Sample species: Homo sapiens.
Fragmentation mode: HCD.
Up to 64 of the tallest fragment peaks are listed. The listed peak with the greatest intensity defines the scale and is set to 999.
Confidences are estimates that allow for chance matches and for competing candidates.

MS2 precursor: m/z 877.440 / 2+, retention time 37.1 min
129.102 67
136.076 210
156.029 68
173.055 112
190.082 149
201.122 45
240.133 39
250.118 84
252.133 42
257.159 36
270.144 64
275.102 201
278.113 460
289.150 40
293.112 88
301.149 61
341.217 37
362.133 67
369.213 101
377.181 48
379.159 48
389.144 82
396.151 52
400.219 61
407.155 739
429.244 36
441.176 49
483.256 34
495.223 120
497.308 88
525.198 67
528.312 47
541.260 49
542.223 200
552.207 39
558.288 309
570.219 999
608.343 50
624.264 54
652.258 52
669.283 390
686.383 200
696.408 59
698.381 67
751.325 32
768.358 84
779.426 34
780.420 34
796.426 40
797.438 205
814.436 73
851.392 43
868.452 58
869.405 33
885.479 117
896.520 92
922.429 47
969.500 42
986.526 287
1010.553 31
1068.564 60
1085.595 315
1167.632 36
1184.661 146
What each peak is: 570.22 [b4] | 407.16 [b3] | 278.11 [int(YN)] | 669.28 [b5] | 1085.60 [y11] | 558.29 [y6] | 986.53 [y10] | 136.08 [imm Y] | 275.10 [b2-H2O] | 686.38 [y7] | 542.22 [a4] | 190.08 [y2] | 1184.66 [y12] | 885.48 [y9] | 173.06 [y2-NH3] | 369.21 [int(PTAV)] | 293.11 [b2] | 250.12 [int(YN-CO)] | 768.36 [b6] | 389.14 [b3-H2O] | 814.44 [y8] | 270.14 [int(PTA)] | 400.22 [int(VTAQ)] | 301.15 [int(TAQ)] | 1068.56 [y11-NH3] | 652.26 [b5-NH3] | 441.18 [int(YNY)] | 541.26 [y6-NH3] | 379.16 [a3] | 377.18 [int(NYV)] | 922.43 [b8-H2O] | 201.12 [int(VT)] | 851.39 [b7-H2O] | 252.13 [int(PTA-H2O)] | 969.50 [y10-NH3] | 289.15 [y3] | 796.43 [y8-H2O] | 552.21 [b4-H2O] | 257.16 [int(QK)] | 429.24 [int(TAQK)] | 1167.63 [y12-NH3] | 483.26 [int(PTAVN)] | 869.41 [b7] | 751.33 [b6-NH3]
Proposed sequence: [Acetyl]-SYNYVVTAQKPTAVNG
Match confidence: 99%
Mods: acetylation on the N-terminus
Cleavages seen: 11 of 15
Organism: Homo sapiens
Precursor neutral mass: 1752.865 Da